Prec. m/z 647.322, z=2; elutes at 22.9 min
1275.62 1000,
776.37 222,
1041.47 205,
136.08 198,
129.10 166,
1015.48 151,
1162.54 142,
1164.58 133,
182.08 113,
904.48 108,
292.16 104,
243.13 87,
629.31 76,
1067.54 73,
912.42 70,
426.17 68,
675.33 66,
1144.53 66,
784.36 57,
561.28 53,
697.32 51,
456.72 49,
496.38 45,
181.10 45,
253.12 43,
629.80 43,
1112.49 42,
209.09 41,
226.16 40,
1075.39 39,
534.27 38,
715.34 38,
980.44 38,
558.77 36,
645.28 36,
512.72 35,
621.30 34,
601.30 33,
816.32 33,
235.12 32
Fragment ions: 561.28 [y5] | 675.33 [y6] | 776.37 [y7] | 904.48 [y8] | 1067.54 [y9] | 534.27 [y9 2+] | 1164.58 [y10] | 1162.54 [b10] | 243.13 [y2-H2O] | 209.09 [b2-H2O] | 601.30 [b5-H2O] | 715.34 [b6-H2O] | 1015.48 [b9-H2O] | 1144.53 [b10-H2O] | 136.08 [imm Y]
Peptide: EPYKTNKGDEL (firm)
PTMs: none
Chemical formula: C56H88N14O21
Theoretical neutral mass: 1292.6248 Da
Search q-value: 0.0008
Residues the ladder does not order: K7-E10
Likely interfering peptide: KPHEEYQEAY (2+, m/z 647.29): 182.08 [y1] | 226.16 [b2] | 253.12 [y2] | 621.30 [b5] | 784.36 [b6] | 912.42 [b7] | 1041.47 [b8] | 1112.49 [b9]

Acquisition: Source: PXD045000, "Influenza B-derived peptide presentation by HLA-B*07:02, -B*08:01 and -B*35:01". This sample is of Homo sapiens origin. The sample: strain: C1R.B*35:01; material: B-lymphoblastoid cells; genotype: transfected with HLA-B*35:01; treatment: uninfected; extract: HLA class I peptides immunopurified with W6/32 antibody; fraction: pool 8. Peptides analyzed as is, no protease digest. Spectrometer: Q Exactive.